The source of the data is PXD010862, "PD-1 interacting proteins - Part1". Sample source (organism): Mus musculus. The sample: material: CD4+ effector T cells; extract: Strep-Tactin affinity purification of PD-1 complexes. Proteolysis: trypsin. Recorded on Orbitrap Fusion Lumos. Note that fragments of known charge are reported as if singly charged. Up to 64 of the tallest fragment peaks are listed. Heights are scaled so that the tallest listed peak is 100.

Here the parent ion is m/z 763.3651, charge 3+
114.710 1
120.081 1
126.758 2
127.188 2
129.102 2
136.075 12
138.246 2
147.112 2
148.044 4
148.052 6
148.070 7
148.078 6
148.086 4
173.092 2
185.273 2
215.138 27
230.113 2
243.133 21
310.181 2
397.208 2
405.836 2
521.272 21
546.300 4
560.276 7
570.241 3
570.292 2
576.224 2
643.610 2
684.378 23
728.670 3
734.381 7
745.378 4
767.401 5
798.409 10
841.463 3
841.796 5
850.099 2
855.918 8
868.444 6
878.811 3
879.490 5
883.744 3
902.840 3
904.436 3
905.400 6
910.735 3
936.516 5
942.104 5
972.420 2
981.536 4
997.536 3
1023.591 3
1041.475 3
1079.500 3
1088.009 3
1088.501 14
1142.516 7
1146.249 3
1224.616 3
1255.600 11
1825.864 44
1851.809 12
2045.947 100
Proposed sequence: IEGYDDQVLITEH(cam)GDLGNSR
Confidence: low
Other possibilities: IEGYDDQVLITE(cam)HGDLGNSR (very low); IEGYDDQVLITEHGD(cam)LGNSR (very low)
Too few site-determining ions to place the modification firmly.
Interpreted peaks under the best match: y5 = 546.300, y9 = 1041.475, y10 = 1142.516, y11 = 1255.600, y13^2+ = 734.381, y14^2+ = 798.409, y15^2+ = 855.918, y16 = 1825.864, y18 = 2045.947, y19^2+ = 1088.009, b2 = 243.133, y16-H2O^2+ = 904.436, a2 = 215.138, immonium Y = 136.075